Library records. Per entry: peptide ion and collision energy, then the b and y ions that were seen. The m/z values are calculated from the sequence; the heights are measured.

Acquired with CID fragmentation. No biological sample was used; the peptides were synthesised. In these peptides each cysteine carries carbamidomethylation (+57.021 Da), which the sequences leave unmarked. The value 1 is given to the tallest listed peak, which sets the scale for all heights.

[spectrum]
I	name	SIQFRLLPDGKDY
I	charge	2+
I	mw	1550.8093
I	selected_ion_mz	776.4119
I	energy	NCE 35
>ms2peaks
mz 425.203 intens 0.010 y3, mz 482.225 intens 0.120 y4, mz 564.314 intens 0.040 b10(2+), mz 597.251 intens 0.020 y5,
mz 612.325 intens 0.010 y10(2+), mz 628.362 intens 0.020 b11(2+), mz 632.352 intens 0.060 b5, mz 676.354 intens 0.180 y11(2+),
mz 685.875 intens 0.310 b12(2+), mz 694.304 intens 0.450 y6, mz 732.896 intens 0.010 y12(2+), mz 745.436 intens 0.090 b6,
mz 807.388 intens 0.040 y7, mz 858.520 intens 1.000 b7, mz 920.472 intens 0.020 y8, mz 955.572 intens 0.020 b8,
mz 1070.599 intens 0.260 b9, mz 1076.573 intens 0.020 y9, mz 1127.621 intens 0.060 b10, mz 1223.642 intens 0.030 y10,
mz 1255.716 intens 0.030 b11, mz 1351.700 intens 0.020 y11

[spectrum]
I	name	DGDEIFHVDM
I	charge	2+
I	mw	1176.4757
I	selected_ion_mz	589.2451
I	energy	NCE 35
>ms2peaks
mz 173.056 intens 0.020 b2, mz 265.085 intens 0.130 y2, mz 288.083 intens 0.140 b3, mz 364.154 intens 0.060 y3,
mz 381.186 intens 0.020 y6(2+), mz 417.125 intens 0.230 b4, mz 501.213 intens 0.340 y4, mz 503.221 intens 0.070 y8(2+),
mz 514.720 intens 0.260 b9(2+), mz 530.209 intens 0.410 b5, mz 531.732 intens 0.090 y9(2+), mz 648.281 intens 1.000 y5,
mz 677.278 intens 0.180 b6, mz 761.365 intens 0.410 y6, mz 814.337 intens 0.170 b7, mz 890.408 intens 0.190 y7,
mz 913.405 intens 0.290 b8, mz 1005.435 intens 0.060 y8, mz 1028.432 intens 0.560 b9

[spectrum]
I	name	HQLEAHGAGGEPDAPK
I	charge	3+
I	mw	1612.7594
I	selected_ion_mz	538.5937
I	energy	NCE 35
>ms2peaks
mz 244.166 intens 0.190 y2, mz 266.125 intens 0.170 b2, mz 315.203 intens 0.340 y3, mz 358.677 intens 0.490 b6(2+),
mz 379.209 intens 0.050 b3, mz 387.188 intens 0.500 b7(2+), mz 422.707 intens 0.260 b8(2+), mz 430.230 intens 0.010 y4,
mz 449.717 intens 0.030 y10(2+), mz 451.217 intens 0.240 b9(2+), mz 479.728 intens 0.090 b10(2+), mz 508.251 intens 0.300 b4,
mz 518.246 intens 0.170 y11(2+), mz 527.282 intens 1.000 y5, mz 544.249 intens 0.200 b11(2+), mz 553.765 intens 0.420 y12(2+),
mz 579.289 intens 0.290 b5, mz 618.286 intens 0.060 y13(2+), mz 650.289 intens 0.850 b13(2+), mz 656.325 intens 0.040 y6,
mz 674.828 intens 0.730 y14(2+), mz 685.808 intens 0.380 b14(2+), mz 713.346 intens 0.120 y7, mz 716.347 intens 0.110 b6,
mz 734.334 intens 0.020 b15(2+), mz 738.857 intens 0.540 y15(2+), mz 770.368 intens 0.410 y8, mz 841.405 intens 0.190 y9,
mz 844.406 intens 0.010 b8, mz 898.427 intens 0.530 y10, mz 901.427 intens 0.010 b9, mz 1035.485 intens 0.030 y11,
mz 1087.492 intens 0.040 b11, mz 1106.522 intens 0.020 y12

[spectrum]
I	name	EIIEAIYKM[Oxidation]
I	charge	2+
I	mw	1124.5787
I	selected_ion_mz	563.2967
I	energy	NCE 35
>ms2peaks
mz 166.053 intens 0.190 y1, mz 243.134 intens 0.220 b2, mz 294.148 intens 0.250 y2, mz 356.218 intens 0.050 b3,
mz 385.691 intens 0.020 y6(2+), mz 442.233 intens 0.270 y7(2+), mz 457.212 intens 1.000 y3, mz 480.774 intens 0.040 b8(2+),
mz 485.261 intens 0.070 b4, mz 498.775 intens 0.030 y8(2+), mz 556.298 intens 0.050 b5, mz 570.296 intens 0.270 y4,
mz 641.333 intens 0.420 y5, mz 669.382 intens 0.220 b6, mz 770.375 intens 0.410 y6, mz 832.445 intens 0.220 b7,
mz 883.459 intens 0.280 y7, mz 960.540 intens 0.490 b8